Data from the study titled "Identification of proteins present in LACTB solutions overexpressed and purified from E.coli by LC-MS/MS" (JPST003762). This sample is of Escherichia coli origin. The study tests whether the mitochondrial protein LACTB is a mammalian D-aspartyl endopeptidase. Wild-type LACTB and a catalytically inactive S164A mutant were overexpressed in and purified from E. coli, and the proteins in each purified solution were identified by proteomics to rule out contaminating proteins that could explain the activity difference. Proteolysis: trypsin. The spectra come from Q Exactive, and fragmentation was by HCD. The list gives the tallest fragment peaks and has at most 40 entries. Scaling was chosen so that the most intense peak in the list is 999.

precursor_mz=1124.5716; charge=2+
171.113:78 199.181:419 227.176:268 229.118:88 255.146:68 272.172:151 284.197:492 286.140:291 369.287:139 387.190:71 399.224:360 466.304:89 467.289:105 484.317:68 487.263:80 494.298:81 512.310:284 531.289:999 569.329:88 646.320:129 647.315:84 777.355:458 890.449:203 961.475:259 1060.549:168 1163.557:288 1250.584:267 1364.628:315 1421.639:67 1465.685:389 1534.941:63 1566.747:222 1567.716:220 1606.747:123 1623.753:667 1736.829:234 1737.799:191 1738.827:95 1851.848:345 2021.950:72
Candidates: {"IIGIDLGTTNSCVAIMDGTTPR": "99%"}
Molecular formula: C94H162N26O33S2; Theoretical neutral mass: 2247.1239 Da; Mass error: +2.1 ppm; Matched intensity: 87%; Backbone bonds with an ion: 17 of 21; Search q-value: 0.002; Source protein: Chaperone protein DnaK (dnaK, P0A6Z0); Residues: 4-25; Species: Escherichia coli; Precursor neutral mass: 2247.129 Da
Peaks accounted for: 272.172 -> y2, 531.289 -> y5, 646.320 -> y6, 777.355 -> y7, 890.449 -> y8, 961.475 -> y9, 1060.549 -> y10, 1163.557 -> y11, 1250.584 -> y12, 1364.628 -> y13, 1465.685 -> y14, 1566.747 -> y15, 1623.753 -> y16, 1736.829 -> y17, 1851.848 -> y18, 2021.950 -> y20, 227.176 -> b2, 284.197 -> b3, 512.310 -> b5, 255.146 -> y2-NH3, 1606.747 -> y16-NH3, 494.298 -> b5-H2O, 199.181 -> a2, 484.317 -> a5, 171.113 -> int IG, 229.118 -> int ID, 286.140 -> int GID, 387.190 -> int DLGT, 399.224 -> int IGID